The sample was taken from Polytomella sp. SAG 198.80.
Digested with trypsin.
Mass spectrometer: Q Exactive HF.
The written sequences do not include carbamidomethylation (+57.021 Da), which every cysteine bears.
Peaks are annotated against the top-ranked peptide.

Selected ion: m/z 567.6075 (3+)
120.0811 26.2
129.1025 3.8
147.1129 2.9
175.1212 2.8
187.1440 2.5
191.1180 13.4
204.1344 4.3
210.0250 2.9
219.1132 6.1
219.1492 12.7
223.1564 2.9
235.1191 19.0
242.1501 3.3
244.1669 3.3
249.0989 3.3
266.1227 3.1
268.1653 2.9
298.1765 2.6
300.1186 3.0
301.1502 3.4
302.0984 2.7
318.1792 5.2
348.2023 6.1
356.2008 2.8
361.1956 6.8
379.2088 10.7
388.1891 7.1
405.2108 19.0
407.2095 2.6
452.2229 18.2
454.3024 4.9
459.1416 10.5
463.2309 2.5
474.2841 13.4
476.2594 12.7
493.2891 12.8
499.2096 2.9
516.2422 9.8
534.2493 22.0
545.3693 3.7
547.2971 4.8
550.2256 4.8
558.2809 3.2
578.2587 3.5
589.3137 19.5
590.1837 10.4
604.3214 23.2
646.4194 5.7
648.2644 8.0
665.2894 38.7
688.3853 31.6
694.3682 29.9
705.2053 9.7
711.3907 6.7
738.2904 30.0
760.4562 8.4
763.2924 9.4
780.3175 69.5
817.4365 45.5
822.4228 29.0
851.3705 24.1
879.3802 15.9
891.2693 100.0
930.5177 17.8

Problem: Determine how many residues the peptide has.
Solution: A total of 15 residues.

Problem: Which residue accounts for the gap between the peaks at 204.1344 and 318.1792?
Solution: The residue mass of asparagine (N) is 114.0429, which matches the gap of 114.0448.

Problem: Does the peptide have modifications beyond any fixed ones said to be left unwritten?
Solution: No reportable modification.

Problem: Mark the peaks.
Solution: 147.1129 -> y1 +K | 204.1344 -> y2 +G | 318.1792 -> y3 +N | 405.2108 -> y4 +S | 534.2493 -> y5 +E | 665.2894 -> y6 +M | 780.3175 -> y7 +D | 879.3802 -> y8 +V | 219.1132 -> b2 +FA | 694.3682 -> b6 | 822.4228 -> b7 +Q | 129.1025 -> y1-H2O | 301.1502 -> y3-NH3 | 388.1891 -> y4-NH3 | 516.2422 -> y5-H2O | 648.2644 -> y6-NH3 | 763.2924 -> y7-NH3 | 191.1180 -> a2 | 348.2023 -> internal PHI | 379.2088 -> internal HIQ | 476.2594 -> internal PHIQ | 604.3214 -> internal PHIQQ | 120.0811 -> immonium F

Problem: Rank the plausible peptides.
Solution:
* FAPHIQQVDMESNGK (0.99)

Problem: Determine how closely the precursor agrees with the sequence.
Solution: The mass error is +1.1 ppm, as the calculated m/z is 567.6069.